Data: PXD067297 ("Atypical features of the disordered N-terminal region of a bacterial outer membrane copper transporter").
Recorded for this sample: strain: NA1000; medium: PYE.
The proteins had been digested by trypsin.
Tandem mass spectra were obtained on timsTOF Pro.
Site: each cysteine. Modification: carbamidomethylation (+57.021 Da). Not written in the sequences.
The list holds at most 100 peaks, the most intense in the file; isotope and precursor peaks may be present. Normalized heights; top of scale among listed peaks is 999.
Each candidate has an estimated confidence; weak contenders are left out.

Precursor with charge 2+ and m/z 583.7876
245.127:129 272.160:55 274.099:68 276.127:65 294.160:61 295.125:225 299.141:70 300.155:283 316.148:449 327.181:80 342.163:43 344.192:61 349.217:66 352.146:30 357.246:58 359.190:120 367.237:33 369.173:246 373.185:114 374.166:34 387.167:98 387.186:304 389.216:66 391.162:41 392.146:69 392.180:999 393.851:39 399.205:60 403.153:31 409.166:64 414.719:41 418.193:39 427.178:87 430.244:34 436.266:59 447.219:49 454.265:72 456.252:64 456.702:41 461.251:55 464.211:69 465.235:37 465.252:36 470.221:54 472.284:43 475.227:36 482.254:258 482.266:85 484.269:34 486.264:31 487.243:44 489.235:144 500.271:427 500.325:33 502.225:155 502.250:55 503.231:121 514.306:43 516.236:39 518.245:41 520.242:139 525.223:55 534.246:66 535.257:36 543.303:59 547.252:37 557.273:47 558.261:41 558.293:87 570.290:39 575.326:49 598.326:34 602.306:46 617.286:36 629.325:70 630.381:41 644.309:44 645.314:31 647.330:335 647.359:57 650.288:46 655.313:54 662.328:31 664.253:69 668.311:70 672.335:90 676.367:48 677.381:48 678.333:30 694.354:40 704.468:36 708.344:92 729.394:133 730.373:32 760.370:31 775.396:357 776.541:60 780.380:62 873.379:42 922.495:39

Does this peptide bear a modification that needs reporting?
Modifications to report: none.

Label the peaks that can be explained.
295.125 = y2, 392.180 = y3, 520.242 = y4, 780.380 = y6, 316.148 = b3, 387.186 = b4, 500.271 = b5, 647.330 = b6, 775.396 = b7, 374.166 = y3-18, 502.225 = y4-18, 650.288 = y5-17, 369.173 = b4-18, 482.266 = b5-18, 629.325 = b6-18, 359.190 = a4, 245.127 = int. PF, 300.155 = int. LDA, 373.185 = int. FQP, 389.216 = int. LFQ, 447.219 = int. DALF

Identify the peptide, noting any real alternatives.
SLDALFQPFE
Certainty: 99%